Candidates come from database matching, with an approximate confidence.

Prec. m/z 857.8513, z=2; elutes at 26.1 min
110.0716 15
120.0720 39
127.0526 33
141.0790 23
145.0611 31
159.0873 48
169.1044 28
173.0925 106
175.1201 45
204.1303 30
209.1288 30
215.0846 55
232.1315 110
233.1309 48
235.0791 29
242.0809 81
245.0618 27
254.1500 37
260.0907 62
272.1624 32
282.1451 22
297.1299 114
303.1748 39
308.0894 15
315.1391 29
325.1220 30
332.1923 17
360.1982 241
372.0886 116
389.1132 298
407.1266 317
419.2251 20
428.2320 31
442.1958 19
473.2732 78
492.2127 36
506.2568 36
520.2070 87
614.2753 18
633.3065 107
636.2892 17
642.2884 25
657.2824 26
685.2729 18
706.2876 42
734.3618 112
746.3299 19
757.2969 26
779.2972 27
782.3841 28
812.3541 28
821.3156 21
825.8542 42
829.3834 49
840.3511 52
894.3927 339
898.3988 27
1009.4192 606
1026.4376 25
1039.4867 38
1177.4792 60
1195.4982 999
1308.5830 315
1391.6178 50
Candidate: (+57.02)-DSM(+15.99)IWDC(+57.02)TC(+57.02)IGAGR
How sure: 60%
Runners-up: D(+57.02)SM(+15.99)IWDC(+57.02)TC(+57.02)IGAGR (prob. 10%); another sequence or form (prob. 30%)
Same sequence; the site is what is uncertain.
Precursor neutral mass: 1713.688 Da
Peak labels (first sequence):
110.0716 15 unassigned
120.0720 39 unassigned
127.0526 33 unassigned
141.0790 23 unassigned
145.0611 31 a1
159.0873 48 unassigned
169.1044 28 unassigned
173.0925 106 unassigned
175.1201 45 y1
204.1303 30 unassigned
209.1288 30 unassigned
215.0846 55 unassigned
232.1315 110 unassigned
233.1309 48 unassigned
235.0791 29 unassigned
242.0809 81 b2-H2O
245.0618 27 unassigned
254.1500 37 unassigned
260.0907 62 b2
272.1624 32 unassigned
282.1451 22 unassigned
297.1299 114 unassigned
303.1748 39 y3
308.0894 15 unassigned
315.1391 29 unassigned
325.1220 30 unassigned
332.1923 17 unassigned
360.1982 241 y4
372.0886 116 unassigned
389.1132 298 b3-H2O
407.1266 317 b3
419.2251 20 unassigned
428.2320 31 unassigned
442.1958 19 unassigned
473.2732 78 unassigned
492.2127 36 a4
506.2568 36 unassigned
520.2070 87 b4
614.2753 18 unassigned
633.3065 107 unassigned
636.2892 17 unassigned
642.2884 25 b5-CH4SO
657.2824 26 unassigned
685.2729 18 unassigned
706.2876 42 b5
734.3618 112 y7
746.3299 19 unassigned
757.2969 26 unassigned
779.2972 27 unassigned
782.3841 28 unassigned
812.3541 28 unassigned
821.3156 21 b6
825.8542 42 precursor-CH4SO++
829.3834 49 unassigned
840.3511 52 unassigned
894.3927 339 y8
898.3988 27 unassigned
1009.4192 606 y9
1026.4376 25 unassigned
1039.4867 38 unassigned
1177.4792 60 y10-H2O
1195.4982 999 y10
1308.5830 315 y11
1391.6178 50 y12-CH4SO

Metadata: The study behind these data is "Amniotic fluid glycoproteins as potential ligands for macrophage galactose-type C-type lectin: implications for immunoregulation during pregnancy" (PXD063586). The sample was taken from Homo sapiens. The study tests whether human amniotic fluid glycoproteins bind the macrophage galactose-type C-type lectin (MGL, CLEC10A), a possible immunoregulatory route during pregnancy. Amniotic fluid proteins were isolated by MGL pull-down and by the GalNAc-binding lectins WFL and VVL, and identified by LC-MS/MS. MGL-isolated proteins were also separated by gel into fractions. The sample: material: amniotic fluid. The proteins had been digested by trypsin. Mass spectrometer used: Orbitrap Exploris 480.